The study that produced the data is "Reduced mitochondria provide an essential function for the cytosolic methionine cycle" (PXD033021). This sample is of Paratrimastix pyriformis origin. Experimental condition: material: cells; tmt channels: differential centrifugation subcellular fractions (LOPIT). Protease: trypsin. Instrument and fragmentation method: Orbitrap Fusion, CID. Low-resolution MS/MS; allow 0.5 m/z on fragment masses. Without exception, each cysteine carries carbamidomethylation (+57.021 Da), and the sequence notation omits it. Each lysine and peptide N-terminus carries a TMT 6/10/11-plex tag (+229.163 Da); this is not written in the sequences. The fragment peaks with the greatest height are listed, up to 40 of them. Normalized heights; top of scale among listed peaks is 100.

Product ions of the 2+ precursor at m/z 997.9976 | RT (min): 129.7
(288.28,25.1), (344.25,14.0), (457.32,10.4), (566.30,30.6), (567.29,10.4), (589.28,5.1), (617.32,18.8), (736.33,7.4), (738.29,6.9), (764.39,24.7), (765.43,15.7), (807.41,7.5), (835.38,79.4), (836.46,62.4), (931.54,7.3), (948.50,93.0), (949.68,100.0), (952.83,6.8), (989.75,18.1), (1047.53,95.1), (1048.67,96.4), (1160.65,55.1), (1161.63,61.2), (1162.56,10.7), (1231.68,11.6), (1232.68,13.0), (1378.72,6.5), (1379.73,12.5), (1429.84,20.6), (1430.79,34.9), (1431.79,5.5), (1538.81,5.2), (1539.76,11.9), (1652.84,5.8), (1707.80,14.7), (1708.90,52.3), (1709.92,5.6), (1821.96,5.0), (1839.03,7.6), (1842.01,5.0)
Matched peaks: y2 = 288.28 | y4 = 566.30 | y6 = 738.29 | y7 = 835.38 | y8 = 948.50 | y11 = 1231.68 | y12 = 1378.72 | y13 = 1538.81 | b1 = 344.25 | b2 = 457.32 | b3 = 617.32 | b4 = 764.39 | b7 = 1047.53 | b11 = 1429.84 | b13 = 1707.80 | y8-NH3 = 931.54 | a3 = 589.28 | a4 = 736.33 | a5 = 807.41 | y10 or b8 = 1160.65 | precursor-NH3++ = 989.75 | y4 isotope = 567.29 | b4 isotope = 765.43
Call: NLCFAPDLPGDYDLR - 0.99
Modifications: only the fixed ones | Intensity explained: 54% | Backbone bonds with an ion: 9 of 14 | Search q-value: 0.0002 | Taxon: Paratrimastix pyriformis | Observed mass: 1993.981 Da | Residues whose order the peaks leave open: A5-D7, G10-D11, Y12-D13, L14-R15